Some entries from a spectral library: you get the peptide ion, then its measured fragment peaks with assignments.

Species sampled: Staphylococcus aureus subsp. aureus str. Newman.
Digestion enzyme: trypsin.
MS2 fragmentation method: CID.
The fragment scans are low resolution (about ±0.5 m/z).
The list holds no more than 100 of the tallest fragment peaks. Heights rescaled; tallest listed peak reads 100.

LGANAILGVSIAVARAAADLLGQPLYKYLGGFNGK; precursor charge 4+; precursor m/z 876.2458
	(1495.07, 1)
	(1357.82, 2)
	(1356.76, 1)
	(1222.35, 2)
	(1221.55, 3)
	(1195.98, 1)
	(1165.75, 3)
	(1165.03, 4)
	(1146.93, 1)
	(1130.64, 13) y34+++
	(1116.36, 4)
	(1115.40, 11)
	(1111.80, 4)
	(1106.86, 2)
	(1088.01, 11) y32+++
	(1078.42, 1)
	(1057.94, 2)
	(1049.97, 18) y31+++
	(1048.78, 1)
	(1039.41, 2)
	(1033.46, 1)
	(1029.68, 1)
	(1027.37, 1)
	(1026.29, 56) y30+++
	(1016.40, 1)
	(1014.86, 2)
	(1009.34, 2)
	(1008.42, 4)
	(996.01, 1)
	(991.80, 2)
	(989.49, 4)
	(988.60, 100) y29+++
	(983.36, 1)
	(982.54, 3)
	(977.76, 1)
	(952.99, 2)
	(950.86, 88) y28+++
	(944.53, 3)
	(941.98, 2)
	(931.78, 7)
	(898.69, 11) y26+++
	(891.38, 1)
	(884.85, 4)
	(863.55, 1)
	(859.71, 2)
	(858.58, 3)
	(854.75, 1)
	(852.24, 1)
	(845.60, 1)
	(844.19, 1)
	(832.13, 3) y24+++
	(829.20, 2)
	(825.39, 2)
	(814.68, 3)
	(810.47, 2)
	(809.27, 1)
	(808.33, 3) y23+++
	(781.60, 1)
	(777.28, 1)
	(775.12, 1)
	(771.63, 2) y14++
	(679.45, 1)
	(678.83, 1)
	(636.51, 2)
	(608.48, 2)
	(540.35, 2)
	(523.32, 2) b6-NH3
	(522.32, 1)
	(495.32, 3)
	(427.21, 1)
	(410.26, 3) b5-NH3
	(382.22, 3)
Est. probability: 99%